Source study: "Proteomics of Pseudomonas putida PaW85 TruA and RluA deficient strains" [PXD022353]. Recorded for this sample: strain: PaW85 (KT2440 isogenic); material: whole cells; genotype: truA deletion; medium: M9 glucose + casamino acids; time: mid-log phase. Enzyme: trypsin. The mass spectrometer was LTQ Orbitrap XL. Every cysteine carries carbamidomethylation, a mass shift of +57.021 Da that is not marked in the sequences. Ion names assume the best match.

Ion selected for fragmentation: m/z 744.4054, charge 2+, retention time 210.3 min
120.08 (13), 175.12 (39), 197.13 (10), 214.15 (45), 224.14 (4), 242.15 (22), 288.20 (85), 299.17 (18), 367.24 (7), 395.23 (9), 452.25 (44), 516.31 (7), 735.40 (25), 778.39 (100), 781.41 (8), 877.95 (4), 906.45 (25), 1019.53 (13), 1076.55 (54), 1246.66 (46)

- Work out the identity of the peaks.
  175.12,y1 +R
288.20,y2 +I
778.39,y6
906.45,y7 +Q
1019.53,y8 +L
1076.55,y9 +G
1246.66,y11 +GL
242.15,b2 +QL
299.17,b3 +G
224.14,b2-H2O
395.23,b4-NH3
452.25,b5-NH3
214.15,a2
735.40,precursor-H2O++
120.08,immonium F

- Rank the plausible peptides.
  QLGLGLQPMFDIR - very high